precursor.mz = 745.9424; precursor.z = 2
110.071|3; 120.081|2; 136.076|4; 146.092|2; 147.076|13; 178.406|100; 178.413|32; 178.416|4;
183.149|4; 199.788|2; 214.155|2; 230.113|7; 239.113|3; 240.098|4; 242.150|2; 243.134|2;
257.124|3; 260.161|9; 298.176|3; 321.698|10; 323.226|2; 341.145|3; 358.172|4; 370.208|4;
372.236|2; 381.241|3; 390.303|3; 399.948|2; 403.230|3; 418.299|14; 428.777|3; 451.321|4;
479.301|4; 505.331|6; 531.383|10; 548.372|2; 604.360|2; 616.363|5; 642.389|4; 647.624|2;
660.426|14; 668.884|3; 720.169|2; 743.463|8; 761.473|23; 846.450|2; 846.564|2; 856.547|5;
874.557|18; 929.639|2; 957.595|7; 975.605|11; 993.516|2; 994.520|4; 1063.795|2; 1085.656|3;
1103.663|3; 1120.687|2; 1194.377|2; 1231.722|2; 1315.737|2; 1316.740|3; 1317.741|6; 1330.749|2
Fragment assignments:
- y1 +Q, 147.076
- y2 +L, 260.161
- b1 +(+304.21)-I, 418.299
- b2 +I, 531.383
- b3 +E, 660.426
- b4 +T, 761.473
- b5 +L, 874.557
- b6 +T, 975.605
- b7 +Q, 1103.663
- b8 +Q, 1231.722
- y2-H2O, 242.150
- y2-NH3, 243.134
- y3-H2O, 370.208
- b4-H2O, 743.463
- b5-H2O, 856.547
- b6-H2O, 957.595
- b7-H2O, 1085.656
- a1, 390.303
- a5, 846.564
- int TQQ, 358.172
Top candidate: (+304.21)-IIETLTQQLQ, 0.99
Modified residues: a TMTpro tag on the N-terminus | Monoisotopic mass: 1489.8676 Da | Mass error: +1.7 ppm | Share of listed intensity explained: 37% | Bond coverage: 9 of 9 | Protein: Prefoldin subunit 2 (PFDN2, Q9UHV9) | Organism: Homo sapiens | Neutral mass: 1489.870 Da | Cleavage: one end was not made by the enzyme | Stretches of unproven order: none

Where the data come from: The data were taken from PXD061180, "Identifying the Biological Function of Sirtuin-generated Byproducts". The sample under study is from Homo sapiens. Recorded for this sample: strain: HCT116; material: cell lysate; extract: soluble fraction after 48-58 °C heat gradient; multiplexed treatments: water control, O-acetyl-ADP-ribose, ADP-ribose, nicotinamide, NAD, AMP (1 mM each). Proteolytic enzyme: trypsin. Instrument: Orbitrap Fusion Lumos (fragmentation by HCD).